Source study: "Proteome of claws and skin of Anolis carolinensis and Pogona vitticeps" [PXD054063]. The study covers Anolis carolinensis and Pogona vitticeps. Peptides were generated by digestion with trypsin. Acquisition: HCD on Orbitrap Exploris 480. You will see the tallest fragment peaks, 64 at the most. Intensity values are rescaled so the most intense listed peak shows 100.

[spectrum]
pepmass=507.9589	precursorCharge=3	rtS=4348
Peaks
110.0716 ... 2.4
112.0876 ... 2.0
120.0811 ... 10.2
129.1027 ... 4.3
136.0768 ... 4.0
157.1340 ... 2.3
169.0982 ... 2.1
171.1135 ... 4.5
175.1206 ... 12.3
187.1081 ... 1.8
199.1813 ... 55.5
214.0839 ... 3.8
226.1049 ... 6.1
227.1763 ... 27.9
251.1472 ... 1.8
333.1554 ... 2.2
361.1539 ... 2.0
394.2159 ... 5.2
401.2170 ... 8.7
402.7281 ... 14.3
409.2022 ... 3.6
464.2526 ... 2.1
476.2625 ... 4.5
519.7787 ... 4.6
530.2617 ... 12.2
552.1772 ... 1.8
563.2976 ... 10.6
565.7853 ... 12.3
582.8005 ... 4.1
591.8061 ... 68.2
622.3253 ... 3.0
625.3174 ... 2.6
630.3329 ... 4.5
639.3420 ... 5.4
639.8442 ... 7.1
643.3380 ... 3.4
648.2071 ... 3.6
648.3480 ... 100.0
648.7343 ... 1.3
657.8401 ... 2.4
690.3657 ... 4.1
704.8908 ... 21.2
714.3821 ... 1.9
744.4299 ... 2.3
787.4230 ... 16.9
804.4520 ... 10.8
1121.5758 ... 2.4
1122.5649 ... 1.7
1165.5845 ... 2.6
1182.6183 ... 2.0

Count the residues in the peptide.
A total of 14 residues.

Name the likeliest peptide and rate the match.
ILIGSSFPTFAGRR [99%]

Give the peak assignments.
- 112.0876: imm(R-17)
- 120.0811: imm(F)
- 171.1135: internal IG
- 175.1206: y1
- 199.1813: a2
- 227.1763: b2
- 394.2159: y7-17(2+)
- 402.7281: y7(2+)
- 476.2625: y8(2+)
- 519.7787: y9(2+)
- 563.2976: y10(2+)
- 582.8005: y11-18(2+)
- 591.8061: y11(2+)
- 639.3420: y12-18(2+)
- 639.8442: y12-18(2+)+i
- 648.3480: y12(2+)
- 690.3657: y6-17
- 704.8908: y13(2+)
- 787.4230: y7-17
- 804.4520: y7
- 1165.5845: y11-17

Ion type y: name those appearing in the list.
y1, y7, y8, y9, y10, y11, y12 and y13.

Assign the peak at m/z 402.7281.
The ion observed at m/z 402.7281 is y7(2+). It represents the last 7 residues (PTFAGRR), charge 2+.

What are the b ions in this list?
b2.

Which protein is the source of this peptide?
Protein-arginine deiminase (LOC110073103, A0ABM5EK89, Pogona vitticeps), residues 429 to 442.